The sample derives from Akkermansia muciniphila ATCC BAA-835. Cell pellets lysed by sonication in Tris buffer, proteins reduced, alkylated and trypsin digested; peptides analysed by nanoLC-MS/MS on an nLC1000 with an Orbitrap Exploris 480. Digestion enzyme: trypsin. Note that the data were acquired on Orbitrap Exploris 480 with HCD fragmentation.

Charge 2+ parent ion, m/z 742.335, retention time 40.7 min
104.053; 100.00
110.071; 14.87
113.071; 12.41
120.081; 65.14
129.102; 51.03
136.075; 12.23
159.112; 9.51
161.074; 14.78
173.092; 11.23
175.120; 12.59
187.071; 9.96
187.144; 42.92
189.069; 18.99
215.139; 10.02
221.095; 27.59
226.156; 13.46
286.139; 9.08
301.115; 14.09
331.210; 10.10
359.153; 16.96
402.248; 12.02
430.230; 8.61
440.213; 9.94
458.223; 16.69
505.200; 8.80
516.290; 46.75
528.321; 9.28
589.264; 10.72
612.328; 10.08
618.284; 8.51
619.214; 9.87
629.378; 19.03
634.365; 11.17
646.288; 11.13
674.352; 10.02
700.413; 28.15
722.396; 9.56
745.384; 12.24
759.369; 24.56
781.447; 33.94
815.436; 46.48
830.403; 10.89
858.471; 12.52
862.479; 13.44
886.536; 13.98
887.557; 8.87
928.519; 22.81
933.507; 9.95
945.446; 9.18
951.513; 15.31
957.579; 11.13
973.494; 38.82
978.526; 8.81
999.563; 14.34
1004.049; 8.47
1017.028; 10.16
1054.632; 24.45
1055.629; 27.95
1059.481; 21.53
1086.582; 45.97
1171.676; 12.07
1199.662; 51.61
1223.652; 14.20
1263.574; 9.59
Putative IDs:
1) ATGEVMGIADNFGMA (0.99)
PTMs: none; Matched intensity: 30%; Cleavages seen: 10 of 14; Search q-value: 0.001; Precursor neutral mass: 1482.655 Da; Termini: one end was not made by the enzyme
Matched peaks: 221.095 y2, 173.092 b2, 359.153 b4, 458.223 b5, 589.264 b6, 646.288 b7, 759.369 b8, 830.403 b9, 945.446 b10, 1059.481 b11, 1263.574 b13, 440.213 b5-H2O, 430.230 a5, 286.139 internal GEV, 301.115 internal ADN, 104.053 imm. M, 120.081 imm. F